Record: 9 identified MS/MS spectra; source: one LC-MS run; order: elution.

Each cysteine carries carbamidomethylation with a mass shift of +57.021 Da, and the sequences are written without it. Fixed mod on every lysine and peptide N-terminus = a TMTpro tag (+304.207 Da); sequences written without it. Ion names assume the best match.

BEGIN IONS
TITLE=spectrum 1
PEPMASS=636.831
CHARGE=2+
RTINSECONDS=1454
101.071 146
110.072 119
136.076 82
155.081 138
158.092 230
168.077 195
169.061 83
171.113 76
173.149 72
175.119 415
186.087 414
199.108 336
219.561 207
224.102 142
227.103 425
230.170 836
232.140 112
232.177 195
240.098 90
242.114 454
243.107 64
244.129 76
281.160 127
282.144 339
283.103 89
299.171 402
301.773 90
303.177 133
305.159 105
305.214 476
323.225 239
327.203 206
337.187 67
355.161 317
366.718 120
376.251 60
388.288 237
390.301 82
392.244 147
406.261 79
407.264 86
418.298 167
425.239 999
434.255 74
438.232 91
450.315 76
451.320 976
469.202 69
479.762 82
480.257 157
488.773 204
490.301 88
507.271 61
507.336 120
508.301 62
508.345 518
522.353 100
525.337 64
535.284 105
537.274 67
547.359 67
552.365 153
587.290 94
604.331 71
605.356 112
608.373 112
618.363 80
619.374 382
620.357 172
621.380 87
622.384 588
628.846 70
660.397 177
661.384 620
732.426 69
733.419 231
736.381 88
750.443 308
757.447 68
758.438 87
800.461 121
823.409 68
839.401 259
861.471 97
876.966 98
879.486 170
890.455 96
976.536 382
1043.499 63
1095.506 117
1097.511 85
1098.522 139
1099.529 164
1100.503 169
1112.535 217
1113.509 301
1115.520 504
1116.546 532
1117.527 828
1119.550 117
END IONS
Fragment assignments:
m/z 101.071: immonium Q
m/z 158.092: y1-NH3
m/z 175.119: y1
m/z 305.159: y2-NH3
m/z 305.214: intact tag
m/z 406.261: a1
m/z 434.255: b1
m/z 537.274: y4
m/z 736.381: b4
m/z 823.409: b5
m/z 839.401: y7
m/z 1098.522: b7
m/z 1099.529: b7+i
Best candidate: ENSTSQFR (prob. 90%)
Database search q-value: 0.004
Precursor neutral mass: 1271.647 Da

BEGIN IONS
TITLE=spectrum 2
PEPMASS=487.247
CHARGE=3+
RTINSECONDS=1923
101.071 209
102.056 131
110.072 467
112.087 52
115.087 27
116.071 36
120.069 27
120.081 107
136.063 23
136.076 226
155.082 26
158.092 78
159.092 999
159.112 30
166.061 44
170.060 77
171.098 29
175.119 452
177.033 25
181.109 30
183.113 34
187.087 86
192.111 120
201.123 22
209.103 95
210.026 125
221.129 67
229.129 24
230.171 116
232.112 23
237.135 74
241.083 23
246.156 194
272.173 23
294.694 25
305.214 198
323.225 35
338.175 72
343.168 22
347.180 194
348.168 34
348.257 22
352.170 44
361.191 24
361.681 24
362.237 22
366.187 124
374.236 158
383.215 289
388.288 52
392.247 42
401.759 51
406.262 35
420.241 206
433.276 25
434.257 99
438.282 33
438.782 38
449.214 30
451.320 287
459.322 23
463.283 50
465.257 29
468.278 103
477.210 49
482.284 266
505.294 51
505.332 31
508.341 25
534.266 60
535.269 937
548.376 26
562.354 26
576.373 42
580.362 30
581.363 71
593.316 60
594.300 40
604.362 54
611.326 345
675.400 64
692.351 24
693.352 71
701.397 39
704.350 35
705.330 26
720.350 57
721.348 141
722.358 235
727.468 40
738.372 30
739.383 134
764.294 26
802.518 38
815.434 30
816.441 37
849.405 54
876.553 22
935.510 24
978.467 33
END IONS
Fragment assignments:
m/z 101.071: immonium Q
m/z 102.056: immonium E
m/z 110.072: immonium H
m/z 112.087: immonium R-NH3
m/z 158.092: y1-NH3
m/z 159.092: immonium W
m/z 175.119: y1
m/z 181.109: HA-CO internal
m/z 192.111: y3²⁺
m/z 209.103: HA internal
m/z 229.129: y2-NH3
m/z 237.135: VH internal
m/z 246.156: y2
m/z 305.214: intact tag
m/z 361.191: y6-H2O²⁺
m/z 361.681: y6-NH3²⁺
m/z 366.187: y3-NH3
m/z 383.215: y3
m/z 392.247: a1
m/z 420.241: b1
m/z 465.257: y4-NH3
m/z 482.284: y4
m/z 535.269: b2
m/z 593.316: y5-H2O
m/z 594.300: y5-NH3
m/z 611.326: y5
m/z 693.352: a3
m/z 721.348: b3
m/z 722.358: y6-NH3
m/z 739.383: y6
m/z 849.405: b4
Best candidate: DDWQEVHAR (prob. 99%)
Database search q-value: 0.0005
Precursor neutral mass: 1458.719 Da

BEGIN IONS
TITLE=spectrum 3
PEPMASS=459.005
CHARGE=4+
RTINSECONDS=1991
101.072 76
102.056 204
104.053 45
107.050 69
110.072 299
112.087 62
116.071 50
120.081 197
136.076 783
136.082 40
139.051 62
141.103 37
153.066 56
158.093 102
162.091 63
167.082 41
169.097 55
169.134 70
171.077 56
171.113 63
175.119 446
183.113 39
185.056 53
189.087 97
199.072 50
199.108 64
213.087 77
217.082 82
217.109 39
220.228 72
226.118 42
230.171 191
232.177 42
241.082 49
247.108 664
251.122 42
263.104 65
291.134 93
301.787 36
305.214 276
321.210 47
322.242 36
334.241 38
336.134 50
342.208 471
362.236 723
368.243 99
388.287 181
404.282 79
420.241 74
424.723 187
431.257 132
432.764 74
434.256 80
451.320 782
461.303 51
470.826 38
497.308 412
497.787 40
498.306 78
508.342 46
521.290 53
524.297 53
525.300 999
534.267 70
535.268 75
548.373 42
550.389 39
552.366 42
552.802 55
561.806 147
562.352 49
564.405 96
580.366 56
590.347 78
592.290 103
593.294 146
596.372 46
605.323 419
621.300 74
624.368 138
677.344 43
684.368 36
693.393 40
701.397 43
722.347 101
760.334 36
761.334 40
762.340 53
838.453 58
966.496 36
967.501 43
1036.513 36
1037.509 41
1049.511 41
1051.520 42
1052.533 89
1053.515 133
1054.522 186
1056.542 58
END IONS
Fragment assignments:
m/z 102.056: immonium E
m/z 112.087: immonium R-NH3
m/z 136.076: immonium Y
m/z 158.093: y1-NH3
m/z 175.119: y1
m/z 305.214: intact tag
m/z 334.241: a1
m/z 362.236: b1
m/z 368.243: y4²⁺
m/z 432.764: y5²⁺
m/z 497.308: a2
m/z 525.300: b2
m/z 552.802: y7-H2O²⁺
m/z 561.806: y7²⁺
m/z 596.372: a3
m/z 605.323: y8²⁺
m/z 624.368: b3
m/z 693.393: b4-H2O
Best candidate: GYVSEEEAGKR (prob. 99%)
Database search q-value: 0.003
Precursor neutral mass: 1831.991 Da

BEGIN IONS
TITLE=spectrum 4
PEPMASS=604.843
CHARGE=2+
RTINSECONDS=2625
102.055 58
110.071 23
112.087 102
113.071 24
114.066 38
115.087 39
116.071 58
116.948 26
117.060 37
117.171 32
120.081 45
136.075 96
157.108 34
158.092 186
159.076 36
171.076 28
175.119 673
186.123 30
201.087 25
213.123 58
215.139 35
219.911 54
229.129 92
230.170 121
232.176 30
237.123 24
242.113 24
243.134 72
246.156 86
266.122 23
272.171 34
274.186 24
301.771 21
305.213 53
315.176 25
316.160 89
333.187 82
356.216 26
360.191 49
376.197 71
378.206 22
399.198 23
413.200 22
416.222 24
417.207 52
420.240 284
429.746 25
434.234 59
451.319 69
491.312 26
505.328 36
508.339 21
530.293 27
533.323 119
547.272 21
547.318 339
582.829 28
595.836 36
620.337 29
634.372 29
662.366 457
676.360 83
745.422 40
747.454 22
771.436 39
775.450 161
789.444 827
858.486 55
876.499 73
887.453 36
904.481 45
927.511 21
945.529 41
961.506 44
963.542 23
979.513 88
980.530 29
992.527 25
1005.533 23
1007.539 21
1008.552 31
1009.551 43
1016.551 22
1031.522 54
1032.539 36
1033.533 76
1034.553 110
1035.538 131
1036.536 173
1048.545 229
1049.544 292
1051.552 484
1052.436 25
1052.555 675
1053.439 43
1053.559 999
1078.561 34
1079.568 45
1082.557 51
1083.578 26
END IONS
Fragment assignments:
m/z 102.055: immonium E
m/z 112.087: immonium R-NH3
m/z 157.108: y1-H2O
m/z 158.092: y1-NH3
m/z 159.076: SA internal
m/z 175.119: y1
m/z 215.139: LT internal
m/z 229.129: y2-NH3
m/z 243.134: IE internal
m/z 246.156: y2
m/z 305.213: intact tag
m/z 315.176: y3-H2O
m/z 316.160: y3-NH3
m/z 333.187: y3
m/z 356.216: IEL internal
m/z 416.222: y4-H2O
m/z 417.207: y4-NH3
m/z 420.240: b1
m/z 434.234: y4
m/z 505.328: a2
m/z 530.293: y5-NH3
m/z 533.323: b2
m/z 547.318: y5
m/z 595.836: precursor-H2O²⁺
m/z 634.372: a3
m/z 662.366: b3
m/z 676.360: y6
m/z 747.454: a4
m/z 771.436: y7-H2O
m/z 775.450: b4
m/z 789.444: y7
m/z 858.486: b5-H2O
m/z 876.499: b5
m/z 1016.551: b7-H2O
Best candidate: DIELTSAR (prob. 99%)
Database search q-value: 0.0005
Precursor neutral mass: 1207.671 Da

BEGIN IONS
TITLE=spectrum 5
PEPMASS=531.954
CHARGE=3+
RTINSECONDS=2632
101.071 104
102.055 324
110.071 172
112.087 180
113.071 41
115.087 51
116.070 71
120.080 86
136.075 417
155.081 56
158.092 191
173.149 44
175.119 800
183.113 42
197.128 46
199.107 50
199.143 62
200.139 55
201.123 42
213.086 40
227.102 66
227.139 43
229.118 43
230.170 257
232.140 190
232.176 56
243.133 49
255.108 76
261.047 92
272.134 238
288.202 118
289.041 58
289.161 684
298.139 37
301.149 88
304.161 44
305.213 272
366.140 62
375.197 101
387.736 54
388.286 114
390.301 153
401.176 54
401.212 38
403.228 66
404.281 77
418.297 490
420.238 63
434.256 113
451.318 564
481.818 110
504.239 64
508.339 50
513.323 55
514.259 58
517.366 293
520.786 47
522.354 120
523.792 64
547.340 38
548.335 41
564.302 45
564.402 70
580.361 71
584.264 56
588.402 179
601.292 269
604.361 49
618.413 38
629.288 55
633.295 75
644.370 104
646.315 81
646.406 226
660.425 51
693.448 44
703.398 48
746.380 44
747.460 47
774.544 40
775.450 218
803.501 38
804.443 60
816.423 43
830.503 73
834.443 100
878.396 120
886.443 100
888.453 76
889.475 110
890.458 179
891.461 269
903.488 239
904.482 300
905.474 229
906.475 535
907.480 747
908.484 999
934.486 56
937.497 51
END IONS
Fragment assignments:
m/z 101.071: immonium Q
m/z 102.055: immonium E
m/z 112.087: immonium R-NH3
m/z 136.075: immonium Y
m/z 158.092: y1-NH3
m/z 175.119: y1
m/z 298.139: PEA internal
m/z 301.149: y5²⁺
m/z 304.161: y2
m/z 305.213: intact tag
m/z 375.197: y3
m/z 390.301: a1
m/z 418.297: b1
m/z 504.239: y4
m/z 517.366: b2
m/z 584.264: y5-NH3
m/z 588.402: b3
m/z 601.292: y5
m/z 830.503: b6
m/z 878.396: y8
Best candidate: IVAQGGYPEAER (prob. 99%)
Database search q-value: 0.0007
Precursor neutral mass: 1592.840 Da

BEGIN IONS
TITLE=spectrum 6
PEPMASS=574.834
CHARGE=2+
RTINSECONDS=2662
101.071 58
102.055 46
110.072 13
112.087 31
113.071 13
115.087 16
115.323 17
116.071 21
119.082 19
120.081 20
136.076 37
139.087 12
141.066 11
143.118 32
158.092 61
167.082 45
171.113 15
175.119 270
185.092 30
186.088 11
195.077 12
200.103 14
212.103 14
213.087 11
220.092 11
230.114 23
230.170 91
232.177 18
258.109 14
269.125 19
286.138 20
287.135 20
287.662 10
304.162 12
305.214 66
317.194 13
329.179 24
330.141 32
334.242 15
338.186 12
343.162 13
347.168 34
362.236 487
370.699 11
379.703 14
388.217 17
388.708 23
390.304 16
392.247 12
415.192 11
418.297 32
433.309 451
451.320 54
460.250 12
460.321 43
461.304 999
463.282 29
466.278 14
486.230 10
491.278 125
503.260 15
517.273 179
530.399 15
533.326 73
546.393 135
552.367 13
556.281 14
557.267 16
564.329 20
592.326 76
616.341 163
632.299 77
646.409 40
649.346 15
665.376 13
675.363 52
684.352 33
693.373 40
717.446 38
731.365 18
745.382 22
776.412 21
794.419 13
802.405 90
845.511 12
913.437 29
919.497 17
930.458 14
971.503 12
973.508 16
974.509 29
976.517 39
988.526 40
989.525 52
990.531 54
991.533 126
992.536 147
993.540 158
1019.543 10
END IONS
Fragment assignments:
m/z 101.071: immonium Q
m/z 102.055: immonium E
m/z 112.087: immonium R-NH3
m/z 158.092: y1-NH3
m/z 175.119: y1
m/z 287.135: y2-NH3
m/z 304.162: y2
m/z 305.214: intact tag
m/z 390.304: a1
m/z 415.192: y3-NH3
m/z 418.297: b1
m/z 486.230: y4-NH3
m/z 503.260: y4
m/z 533.326: b2
m/z 616.341: y5
m/z 646.409: b3
m/z 717.446: b4
m/z 731.365: y6
m/z 845.511: b5
Best candidate: LDIAQER (prob. 90%)
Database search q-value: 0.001
Precursor neutral mass: 1147.653 Da

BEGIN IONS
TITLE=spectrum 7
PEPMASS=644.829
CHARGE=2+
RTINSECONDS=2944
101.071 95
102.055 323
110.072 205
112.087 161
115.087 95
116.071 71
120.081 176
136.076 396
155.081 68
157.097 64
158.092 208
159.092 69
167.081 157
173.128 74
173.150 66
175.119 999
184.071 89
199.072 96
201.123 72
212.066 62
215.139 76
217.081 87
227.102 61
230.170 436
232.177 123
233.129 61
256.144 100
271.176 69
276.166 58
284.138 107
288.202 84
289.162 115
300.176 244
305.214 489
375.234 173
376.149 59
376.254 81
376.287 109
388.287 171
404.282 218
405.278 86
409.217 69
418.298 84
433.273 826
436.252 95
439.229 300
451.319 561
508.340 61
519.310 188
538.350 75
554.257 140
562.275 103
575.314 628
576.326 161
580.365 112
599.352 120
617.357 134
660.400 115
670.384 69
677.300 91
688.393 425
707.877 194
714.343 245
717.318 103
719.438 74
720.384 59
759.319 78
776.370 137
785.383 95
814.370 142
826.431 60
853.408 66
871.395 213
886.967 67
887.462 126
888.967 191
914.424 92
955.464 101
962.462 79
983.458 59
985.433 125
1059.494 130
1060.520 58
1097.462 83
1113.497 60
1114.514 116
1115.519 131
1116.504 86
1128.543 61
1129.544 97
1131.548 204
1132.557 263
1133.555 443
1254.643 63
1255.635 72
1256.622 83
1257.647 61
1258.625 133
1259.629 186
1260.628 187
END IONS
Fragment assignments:
m/z 102.055: immonium E
m/z 112.087: immonium R-NH3
m/z 136.076: immonium Y
m/z 158.092: y1-NH3
m/z 175.119: y1
m/z 271.176: y2-NH3
m/z 288.202: y2
m/z 305.214: intact tag
m/z 375.234: y3
m/z 436.252: b1
m/z 575.314: y5
m/z 714.343: b3
m/z 785.383: b4
m/z 853.408: y7
m/z 914.424: b5
Best candidate: MYDAESLR (prob. 98%)
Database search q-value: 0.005
Precursor neutral mass: 1287.643 Da

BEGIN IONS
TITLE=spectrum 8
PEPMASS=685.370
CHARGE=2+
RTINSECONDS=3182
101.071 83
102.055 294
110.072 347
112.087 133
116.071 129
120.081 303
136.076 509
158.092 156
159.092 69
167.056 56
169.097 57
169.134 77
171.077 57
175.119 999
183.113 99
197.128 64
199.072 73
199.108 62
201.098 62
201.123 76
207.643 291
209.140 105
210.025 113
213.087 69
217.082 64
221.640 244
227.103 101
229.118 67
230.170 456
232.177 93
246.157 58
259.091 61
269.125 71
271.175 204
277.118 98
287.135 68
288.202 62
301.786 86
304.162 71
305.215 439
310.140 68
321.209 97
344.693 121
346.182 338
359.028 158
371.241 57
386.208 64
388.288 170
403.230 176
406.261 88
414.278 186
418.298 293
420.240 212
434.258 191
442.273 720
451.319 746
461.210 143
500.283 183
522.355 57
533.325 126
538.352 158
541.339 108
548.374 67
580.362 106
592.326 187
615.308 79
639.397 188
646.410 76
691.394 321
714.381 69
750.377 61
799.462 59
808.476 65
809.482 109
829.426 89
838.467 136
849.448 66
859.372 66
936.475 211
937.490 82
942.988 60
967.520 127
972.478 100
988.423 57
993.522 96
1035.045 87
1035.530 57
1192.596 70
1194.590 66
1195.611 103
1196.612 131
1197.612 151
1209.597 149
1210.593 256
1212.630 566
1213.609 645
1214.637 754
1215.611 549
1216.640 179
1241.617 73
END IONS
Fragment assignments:
m/z 102.055: immonium E
m/z 112.087: immonium R-NH3
m/z 120.081: immonium F
m/z 158.092: y1-NH3
m/z 175.119: y1
m/z 287.135: y2-NH3
m/z 304.162: y2
m/z 305.215: intact tag
m/z 386.208: y3-NH3
m/z 403.230: y3
m/z 406.261: a1
m/z 434.258: b1
m/z 592.326: b3
m/z 691.394: b4
m/z 838.467: b5
m/z 849.448: y7
m/z 936.475: y8
m/z 1195.611: b8
m/z 1196.612: b8+i
m/z 1197.612: b8+2i
Best candidate: ESAVFEVER (prob. 99%)
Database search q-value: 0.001
Precursor neutral mass: 1368.725 Da

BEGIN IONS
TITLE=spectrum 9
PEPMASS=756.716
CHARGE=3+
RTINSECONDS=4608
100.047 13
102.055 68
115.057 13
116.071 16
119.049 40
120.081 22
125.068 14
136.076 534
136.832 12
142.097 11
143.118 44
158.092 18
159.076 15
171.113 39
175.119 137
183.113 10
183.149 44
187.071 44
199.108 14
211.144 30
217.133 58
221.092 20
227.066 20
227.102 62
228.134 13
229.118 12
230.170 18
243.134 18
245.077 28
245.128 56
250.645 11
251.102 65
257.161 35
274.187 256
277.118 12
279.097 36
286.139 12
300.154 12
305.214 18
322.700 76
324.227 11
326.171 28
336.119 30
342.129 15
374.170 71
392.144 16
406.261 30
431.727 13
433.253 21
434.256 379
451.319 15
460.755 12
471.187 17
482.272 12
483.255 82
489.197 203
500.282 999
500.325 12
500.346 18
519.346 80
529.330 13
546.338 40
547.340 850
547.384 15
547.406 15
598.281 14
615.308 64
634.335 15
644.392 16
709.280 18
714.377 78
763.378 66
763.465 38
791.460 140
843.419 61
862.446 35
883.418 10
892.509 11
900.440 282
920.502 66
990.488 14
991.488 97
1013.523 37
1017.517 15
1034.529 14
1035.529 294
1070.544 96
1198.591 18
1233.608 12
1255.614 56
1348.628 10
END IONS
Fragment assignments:
m/z 102.055: immonium E
m/z 120.081: immonium F
m/z 136.076: immonium Y
m/z 143.118: GL-CO internal
m/z 158.092: y1-NH3
m/z 159.076: GE-CO internal
m/z 171.113: GL internal
m/z 175.119: y1
m/z 183.149: IP-CO internal
m/z 187.071: GE internal
m/z 199.108: PE-CO internal
m/z 211.144: IP internal
m/z 217.133: PF-CO internal
m/z 221.092: YG internal
m/z 227.066: ED-H2O internal
m/z 227.102: PE internal
m/z 228.134: GLG internal
m/z 229.118: EV internal
m/z 245.077: ED internal
m/z 245.128: PF internal
m/z 250.645: y4²⁺
m/z 251.102: DY-CO internal
m/z 257.161: y2-NH3
m/z 274.187: y2
m/z 277.118: FE internal
m/z 279.097: DY internal
m/z 286.139: GEV internal
m/z 300.154: LGE internal
m/z 305.214: intact tag
m/z 326.171: PEV internal
m/z 336.119: DYG internal
m/z 342.129: DPE internal
m/z 374.170: PFE internal
m/z 392.144: FED internal
m/z 406.261: a1
m/z 434.256: b1
m/z 482.272: y4-H2O
m/z 483.255: y4-NH3
m/z 489.197: PFED internal
m/z 500.282: y4
m/z 519.346: a2
m/z 529.330: b2-H2O
m/z 547.340: b2
m/z 598.281: y5-NH3
m/z 615.308: y5
m/z 644.392: b3
m/z 709.280: PFEDYG internal
m/z 714.377: y6
m/z 763.465: a4
m/z 791.460: b4
m/z 843.419: y7
m/z 883.418: y8-NH3
m/z 892.509: a5
m/z 900.440: y8
m/z 920.502: b5
m/z 1013.523: y9
m/z 1017.517: b6-H2O
m/z 1035.529: b6
m/z 1070.544: y10
m/z 1198.591: b7
m/z 1233.608: y11
m/z 1255.614: b8
m/z 1348.628: y12
Best candidate: EIPFEDYGLGEVDPEVR (prob. 99%)
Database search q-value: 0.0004
Precursor neutral mass: 2267.126 Da

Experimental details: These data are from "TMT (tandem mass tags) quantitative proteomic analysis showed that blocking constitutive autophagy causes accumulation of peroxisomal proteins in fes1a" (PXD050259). organism=Arabidopsis thaliana. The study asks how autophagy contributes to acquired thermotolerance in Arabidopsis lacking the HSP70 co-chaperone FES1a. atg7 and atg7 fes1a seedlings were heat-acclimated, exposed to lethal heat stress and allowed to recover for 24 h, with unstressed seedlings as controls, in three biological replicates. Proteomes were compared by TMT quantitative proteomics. Experimental condition: material: seedlings; medium: MS solid medium. The digestion used trypsin. Mass spectrometer: Q Exactive HF. Fragmentation method: HCD.